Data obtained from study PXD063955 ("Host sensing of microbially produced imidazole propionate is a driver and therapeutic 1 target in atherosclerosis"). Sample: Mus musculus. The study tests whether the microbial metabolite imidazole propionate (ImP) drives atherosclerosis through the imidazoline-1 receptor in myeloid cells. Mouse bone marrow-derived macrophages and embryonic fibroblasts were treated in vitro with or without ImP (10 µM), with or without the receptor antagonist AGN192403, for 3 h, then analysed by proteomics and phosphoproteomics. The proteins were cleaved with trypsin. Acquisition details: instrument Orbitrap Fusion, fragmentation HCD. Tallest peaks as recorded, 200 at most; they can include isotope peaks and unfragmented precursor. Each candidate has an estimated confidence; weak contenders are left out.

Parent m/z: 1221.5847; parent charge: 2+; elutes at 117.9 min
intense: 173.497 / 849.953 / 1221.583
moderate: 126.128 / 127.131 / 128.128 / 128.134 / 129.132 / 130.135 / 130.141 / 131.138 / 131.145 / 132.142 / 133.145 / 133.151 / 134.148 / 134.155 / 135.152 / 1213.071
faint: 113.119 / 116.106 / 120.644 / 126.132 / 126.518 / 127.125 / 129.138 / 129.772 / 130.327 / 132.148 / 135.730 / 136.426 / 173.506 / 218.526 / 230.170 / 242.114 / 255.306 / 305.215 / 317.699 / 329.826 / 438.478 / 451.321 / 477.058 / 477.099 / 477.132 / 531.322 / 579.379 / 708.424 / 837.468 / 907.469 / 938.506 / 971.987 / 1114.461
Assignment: (+42.01)-AQEEEDVRDYNLTEEQK(+304.21)
Confidence: 0.99
Other possibilities: nothing close
Modified residues: acetylation on the N-terminus and a TMTpro tag on K17; Chemical formula: C96[13C]7H161N25[15N]2O41; Calculated monoisotopic mass: 2441.1519 Da; Cleavages seen: 10 of 16; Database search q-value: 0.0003; From protein: Protein archease (Zbtb8os, Q505B7); Position in protein: 2-18; Organism: Mus musculus
Ions assigned:
- 126.13: tag reporter
- 126.13: tag reporter
- 127.13: tag reporter
- 127.13: tag reporter
- 128.13: tag reporter
- 128.13: tag reporter
- 129.13: tag reporter
- 129.14: tag reporter
- 130.14: tag reporter
- 130.14: tag reporter
- 131.14: tag reporter
- 131.15: tag reporter
- 132.14: tag reporter
- 132.15: tag reporter
- 133.15: tag reporter
- 133.15: tag reporter
- 134.15: tag reporter
- 134.16: tag reporter
- 135.15: tag reporter
- 242.11: b2
- 305.22: cleaved tag
- 451.32: y1
- 579.38: y2
- 708.42: y3
- 837.47: y4
- 849.95: y11 2+
- 907.47: y12 2+
- 938.51: y5
- 971.99: y13 2+
- 1114.46: b9
- 1213.07: p-NH3 2+
- 1221.58: p 2+